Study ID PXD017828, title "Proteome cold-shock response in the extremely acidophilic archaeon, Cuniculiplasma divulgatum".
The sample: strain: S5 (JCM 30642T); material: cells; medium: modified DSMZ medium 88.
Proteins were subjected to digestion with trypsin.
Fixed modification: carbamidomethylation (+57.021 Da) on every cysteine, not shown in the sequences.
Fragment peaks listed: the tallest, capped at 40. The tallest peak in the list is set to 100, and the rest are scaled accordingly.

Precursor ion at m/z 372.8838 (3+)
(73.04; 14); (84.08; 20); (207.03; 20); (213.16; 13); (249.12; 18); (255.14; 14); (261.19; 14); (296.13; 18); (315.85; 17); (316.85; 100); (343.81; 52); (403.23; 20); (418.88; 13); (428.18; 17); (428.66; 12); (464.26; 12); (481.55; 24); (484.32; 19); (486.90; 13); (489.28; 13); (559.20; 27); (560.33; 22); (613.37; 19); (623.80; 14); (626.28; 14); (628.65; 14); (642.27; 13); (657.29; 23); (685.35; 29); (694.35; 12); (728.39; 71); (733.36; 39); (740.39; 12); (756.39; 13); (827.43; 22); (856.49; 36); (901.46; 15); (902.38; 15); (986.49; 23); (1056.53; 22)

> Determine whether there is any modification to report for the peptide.
No, nothing to report.

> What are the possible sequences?
FLKDEVIPR
How sure: 99%

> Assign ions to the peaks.
255.14 [y2-NH3], 484.32 [y4], 613.37 [y5], 728.39 [y6], 856.49 [y7]

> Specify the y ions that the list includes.
y4, y5, y6 and y7.